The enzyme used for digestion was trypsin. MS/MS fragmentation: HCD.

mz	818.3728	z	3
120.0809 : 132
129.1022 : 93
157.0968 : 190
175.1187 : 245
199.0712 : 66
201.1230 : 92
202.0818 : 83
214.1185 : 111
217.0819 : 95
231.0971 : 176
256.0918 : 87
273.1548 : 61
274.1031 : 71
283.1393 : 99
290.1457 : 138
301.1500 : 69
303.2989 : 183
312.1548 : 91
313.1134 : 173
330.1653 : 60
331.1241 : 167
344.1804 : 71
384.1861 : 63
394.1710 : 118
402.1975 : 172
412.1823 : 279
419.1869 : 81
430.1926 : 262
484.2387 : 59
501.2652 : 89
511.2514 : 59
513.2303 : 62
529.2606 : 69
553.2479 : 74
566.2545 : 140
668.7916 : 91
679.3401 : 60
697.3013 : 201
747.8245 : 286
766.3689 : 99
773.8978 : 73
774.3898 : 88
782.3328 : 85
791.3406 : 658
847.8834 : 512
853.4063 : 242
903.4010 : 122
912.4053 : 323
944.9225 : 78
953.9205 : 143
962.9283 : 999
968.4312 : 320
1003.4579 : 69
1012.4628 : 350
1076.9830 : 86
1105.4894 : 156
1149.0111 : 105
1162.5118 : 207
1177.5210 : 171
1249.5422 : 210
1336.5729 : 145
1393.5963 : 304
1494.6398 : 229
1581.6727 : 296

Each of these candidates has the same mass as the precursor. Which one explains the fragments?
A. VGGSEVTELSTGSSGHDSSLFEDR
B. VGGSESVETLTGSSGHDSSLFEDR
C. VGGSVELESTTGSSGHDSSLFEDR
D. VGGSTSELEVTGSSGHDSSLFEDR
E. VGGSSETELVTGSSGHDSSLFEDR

A - VGGSEVTELSTGSSGHDSSLFEDR. Count of matched b and y ions: 32 for A, 26 for B, 26 for C, 25 for D and 24 for E.

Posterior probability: 99%
Assignments: 120.0809 [Imm-F] | 129.1022 [a2] | 157.0968 [b2] | 175.1187 [y1] | 199.0712 [int(SE-H2O)] | 201.1230 [int(VT)] | 202.0818 [int(GGS)] | 214.1185 [b3] | 217.0819 [int(SE)] | 231.0971 [int(TE)] | 256.0918 [int(GSE-H2O)] | 273.1548 [a4] | 274.1031 [int(GSE)] | 283.1393 [b4-H2O] | 290.1457 [y2] | 301.1500 [b4] | 312.1548 [int(EVT-H2O)] | 330.1653 [int(EVT)] | 331.1241 [int(GGSE)] | 344.1804 [int(TEL)] | 402.1975 [a5] | 412.1823 [b5-H2O] | 419.1869 [y3] | 430.1926 [b5] | 501.2652 [a6] | 511.2514 [b6-H2O] | 529.2606 [b6] | 553.2479 [y9++] | 566.2545 [y4] | 668.7916 [y12++] | 679.3401 [y5] | 697.3013 [y13++] | 747.8245 [y14++] | 766.3689 [y6] | 782.3328 [y15-H2O++] | 791.3406 [y15++] | 847.8834 [y16++] | 853.4063 [y7] | 903.4010 [y17-H2O++] | 912.4053 [y17++] | 953.9205 [y18-H2O++] | 962.9283 [y18++] | 968.4312 [y8] | 1003.4579 [y19-H2O++] | 1012.4628 [y19++] | 1076.9830 [y20++] | 1105.4894 [y9] | 1149.0111 [y22++] | 1162.5118 [y10] | 1177.5210 [y23++] | 1249.5422 [y11] | 1336.5729 [y12] | 1393.5963 [y13] | 1494.6398 [y14] | 1581.6727 [y15]